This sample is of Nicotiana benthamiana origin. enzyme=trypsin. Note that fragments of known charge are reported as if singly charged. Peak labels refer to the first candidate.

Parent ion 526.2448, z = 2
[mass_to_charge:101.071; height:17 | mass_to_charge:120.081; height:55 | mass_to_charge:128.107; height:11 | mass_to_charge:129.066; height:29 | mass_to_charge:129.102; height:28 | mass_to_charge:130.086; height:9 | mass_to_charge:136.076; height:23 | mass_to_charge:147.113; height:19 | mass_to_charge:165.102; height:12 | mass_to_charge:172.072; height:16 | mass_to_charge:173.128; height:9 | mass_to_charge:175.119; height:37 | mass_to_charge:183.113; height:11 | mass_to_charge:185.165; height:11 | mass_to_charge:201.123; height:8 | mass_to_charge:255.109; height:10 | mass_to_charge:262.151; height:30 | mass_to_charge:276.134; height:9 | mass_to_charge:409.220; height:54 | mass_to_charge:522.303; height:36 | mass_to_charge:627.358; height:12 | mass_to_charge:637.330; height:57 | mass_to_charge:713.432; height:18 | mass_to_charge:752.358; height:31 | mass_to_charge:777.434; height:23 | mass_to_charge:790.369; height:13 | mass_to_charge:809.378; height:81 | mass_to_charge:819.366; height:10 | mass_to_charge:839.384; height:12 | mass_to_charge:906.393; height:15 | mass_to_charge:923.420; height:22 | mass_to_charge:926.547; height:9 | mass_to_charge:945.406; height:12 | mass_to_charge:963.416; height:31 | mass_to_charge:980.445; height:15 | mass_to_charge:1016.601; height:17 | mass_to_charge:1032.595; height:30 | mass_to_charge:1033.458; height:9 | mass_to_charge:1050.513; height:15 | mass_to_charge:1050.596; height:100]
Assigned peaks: 101.071 [a2+], 120.081 [imm F], 129.066 [b2+], 172.072 [internal GN], 175.119 [y1+], 262.151 [y2+], 409.220 [y3+], 522.303 [y4+], 637.330 [y5+], 752.358 [y6+], 809.378 [y7+], 906.393 [y8-NH3+], 923.420 [y8+], 963.416 [y9-NH3+], 980.445 [y9+]
Plausible peptides:
1. AGNGDDLFSR	0.99
Modified residues: none; Formula: C43H66N14O17; Calculated mass: 1050.4730 Da; Bonds covered: 9 of 9; Measured neutral mass: 1050.475 Da; Order not shown by the fragments: none